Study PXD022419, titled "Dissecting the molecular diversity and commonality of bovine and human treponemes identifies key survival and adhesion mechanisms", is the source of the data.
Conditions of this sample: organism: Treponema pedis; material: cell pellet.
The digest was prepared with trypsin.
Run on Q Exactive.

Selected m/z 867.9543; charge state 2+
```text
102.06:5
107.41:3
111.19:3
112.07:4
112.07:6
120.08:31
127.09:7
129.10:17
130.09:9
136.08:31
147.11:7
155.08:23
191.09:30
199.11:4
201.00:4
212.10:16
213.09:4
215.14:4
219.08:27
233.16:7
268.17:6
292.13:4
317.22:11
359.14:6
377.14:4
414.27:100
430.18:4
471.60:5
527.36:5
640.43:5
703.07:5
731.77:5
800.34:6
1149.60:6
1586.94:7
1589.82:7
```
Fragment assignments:
| m/z | ion |
|---|---|
| 102.06 | E immonium |
| 120.08 | F immonium |
| 129.10 | y1-H2O |
| 130.09 | y1-NH3 |
| 147.11 | y1 |
| 155.08 | b2-CH4SO |
| 191.09 | a2 |
| 212.10 | b3-CH4SO |
| 219.08 | b2 |
| 268.17 | int. LPG |
| 317.22 | y3 |
| 359.14 | b4-H2O |
| 414.27 | y4 |
| 430.18 | b5-H2O |
| 527.36 | y5 |
ID: M[+15.9949]AGTAFLEEELLPGLK [fairly high]
Formula: C78H127N17O25S
Matched intensity: 70%
Protein: Periplasmic binding protein (TPE_2610, S5ZQZ7)
Measured neutral mass: 1733.894 Da